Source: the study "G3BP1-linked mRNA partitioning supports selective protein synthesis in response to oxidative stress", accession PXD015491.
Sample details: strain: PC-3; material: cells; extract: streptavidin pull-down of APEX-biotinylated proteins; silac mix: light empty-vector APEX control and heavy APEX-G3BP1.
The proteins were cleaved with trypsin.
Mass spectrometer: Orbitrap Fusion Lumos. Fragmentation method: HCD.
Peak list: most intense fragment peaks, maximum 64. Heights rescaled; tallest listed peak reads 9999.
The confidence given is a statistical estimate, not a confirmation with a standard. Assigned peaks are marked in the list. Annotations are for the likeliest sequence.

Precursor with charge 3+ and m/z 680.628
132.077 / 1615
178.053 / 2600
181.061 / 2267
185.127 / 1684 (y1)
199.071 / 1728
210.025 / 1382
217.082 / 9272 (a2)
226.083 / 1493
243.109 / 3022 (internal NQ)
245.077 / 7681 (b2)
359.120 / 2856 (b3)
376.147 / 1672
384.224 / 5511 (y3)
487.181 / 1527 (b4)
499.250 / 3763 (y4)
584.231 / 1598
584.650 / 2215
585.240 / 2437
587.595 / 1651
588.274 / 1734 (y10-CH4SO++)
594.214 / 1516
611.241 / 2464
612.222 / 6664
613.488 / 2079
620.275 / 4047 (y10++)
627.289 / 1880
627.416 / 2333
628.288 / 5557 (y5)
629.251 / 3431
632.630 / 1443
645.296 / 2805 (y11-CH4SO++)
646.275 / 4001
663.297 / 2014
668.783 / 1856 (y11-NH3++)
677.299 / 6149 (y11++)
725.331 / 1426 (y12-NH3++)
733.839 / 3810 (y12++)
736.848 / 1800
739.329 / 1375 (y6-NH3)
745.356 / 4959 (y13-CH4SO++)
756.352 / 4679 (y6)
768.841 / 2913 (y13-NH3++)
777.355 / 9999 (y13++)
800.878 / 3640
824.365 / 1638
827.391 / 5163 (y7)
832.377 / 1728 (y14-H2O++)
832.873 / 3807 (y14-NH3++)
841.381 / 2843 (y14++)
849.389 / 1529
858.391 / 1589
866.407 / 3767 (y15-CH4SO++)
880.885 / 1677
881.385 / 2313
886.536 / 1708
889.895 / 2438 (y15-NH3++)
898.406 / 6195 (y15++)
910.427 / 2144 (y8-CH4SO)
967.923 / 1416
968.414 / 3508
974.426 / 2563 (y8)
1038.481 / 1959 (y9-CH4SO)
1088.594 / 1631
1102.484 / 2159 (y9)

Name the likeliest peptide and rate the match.
  DENQSINHQM(ox)AQEDAQR(+10), probability 99%

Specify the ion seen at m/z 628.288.
The peak at m/z 628.288 is assigned to y5, which represents the last 5 residues (EDAQR), charge 1+.

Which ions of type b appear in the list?
b2, b3 and b4.